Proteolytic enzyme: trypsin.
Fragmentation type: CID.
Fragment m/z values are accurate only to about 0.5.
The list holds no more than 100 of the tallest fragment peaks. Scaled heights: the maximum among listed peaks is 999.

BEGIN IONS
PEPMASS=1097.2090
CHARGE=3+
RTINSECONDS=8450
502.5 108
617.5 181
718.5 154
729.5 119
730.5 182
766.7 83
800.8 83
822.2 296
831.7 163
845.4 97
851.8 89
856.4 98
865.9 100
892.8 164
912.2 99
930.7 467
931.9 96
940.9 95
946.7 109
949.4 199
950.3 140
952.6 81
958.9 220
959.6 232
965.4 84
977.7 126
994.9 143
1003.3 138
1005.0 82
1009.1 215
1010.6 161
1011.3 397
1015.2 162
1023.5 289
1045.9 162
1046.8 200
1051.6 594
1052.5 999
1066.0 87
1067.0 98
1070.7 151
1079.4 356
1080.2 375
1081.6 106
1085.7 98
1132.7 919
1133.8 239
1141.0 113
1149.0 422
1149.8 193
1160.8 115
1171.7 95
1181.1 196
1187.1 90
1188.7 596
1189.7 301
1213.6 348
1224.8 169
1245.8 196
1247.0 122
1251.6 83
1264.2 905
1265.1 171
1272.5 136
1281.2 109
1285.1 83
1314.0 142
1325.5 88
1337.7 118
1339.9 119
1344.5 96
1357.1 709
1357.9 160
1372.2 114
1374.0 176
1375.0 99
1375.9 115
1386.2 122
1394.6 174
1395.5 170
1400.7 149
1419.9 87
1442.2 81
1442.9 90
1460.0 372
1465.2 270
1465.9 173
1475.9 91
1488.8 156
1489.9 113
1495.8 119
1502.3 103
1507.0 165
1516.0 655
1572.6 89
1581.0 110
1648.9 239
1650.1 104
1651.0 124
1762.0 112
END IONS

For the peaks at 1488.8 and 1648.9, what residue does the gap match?
The gap comes to 160.1. The residue that fits is cysteine (C) with carbamidomethylation, residue mass 160.0.

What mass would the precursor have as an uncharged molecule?
From (m/z − 1.00728) × 3 we get 3288.605 Da.

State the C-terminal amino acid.
K, that is, lysine.

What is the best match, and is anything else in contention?
LFTSESVTEGHPDKIC[Carbamidomethyl]DQISDSILDEILK, probability 0.99

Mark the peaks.
502.5 [y4]; 617.5 [y5]; 730.5 [y6]; 930.7 [y8]; 1003.3 [y17++]; 1051.6 [b10 or y18++]; 1079.4 [b19++]; 1132.7 [y10]; 1133.8 [y10 13C]; 1149.0 [y20++]; 1188.7 [b11]; 1189.7 [b11 13C]; 1245.8 [y11]; 1247.0 [y11 13C]; 1357.1 [y24++]; 1400.7 [b13]; 1488.8 [y13]; 1489.9 [y13 13C]; 1516.0 [b27++]; 1572.6 [b28++]; 1648.9 [y14]; 1762.0 [y15]

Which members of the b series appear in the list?
b11, b13, b19, b27 and b28.

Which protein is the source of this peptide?
S-adenosylmethionine synthase (metK, P54419), residues 7 to 35.

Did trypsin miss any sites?
Total missed: 1 (after K14).

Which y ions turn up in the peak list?
y4, y5, y6, y8, y10, y11, y13, y14, y15, y17, y20 and y24.